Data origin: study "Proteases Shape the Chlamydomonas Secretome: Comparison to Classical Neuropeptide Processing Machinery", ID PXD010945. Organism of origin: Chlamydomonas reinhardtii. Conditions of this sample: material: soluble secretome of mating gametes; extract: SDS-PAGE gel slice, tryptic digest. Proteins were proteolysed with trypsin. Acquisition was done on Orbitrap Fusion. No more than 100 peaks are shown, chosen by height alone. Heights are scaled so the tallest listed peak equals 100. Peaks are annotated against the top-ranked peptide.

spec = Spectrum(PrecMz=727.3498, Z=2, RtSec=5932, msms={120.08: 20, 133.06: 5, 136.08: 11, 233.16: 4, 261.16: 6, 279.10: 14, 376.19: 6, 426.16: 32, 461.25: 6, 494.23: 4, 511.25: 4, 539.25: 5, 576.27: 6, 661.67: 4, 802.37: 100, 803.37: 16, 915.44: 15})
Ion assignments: 461.25: y5; 576.27: y6 +D; 802.37: y8 +PE; 915.44: y9 +I; 279.10: b2 +YD; 426.16: b3 +F; 539.25: b4 +L; 511.25: a4; 233.16: int. FL-CO; 261.16: int. FL; 376.19: int. DFL; 120.08: immonium F; 136.08: immonium Y; 803.37: y8 M+1
Possible sequences: {"YDFLIPEDAAGSR": "99%"}
PTMs: none | Share of listed intensity explained: 95% | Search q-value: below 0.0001 | Protein: SRCR domain-containing protein (CHLRE_02g097213v5, A0A2K3E210) | Position in protein: 38-50 | Taxon: Chlamydomonas reinhardtii | Stretches of unproven order: Y1-D2, P6-E7, A9-R13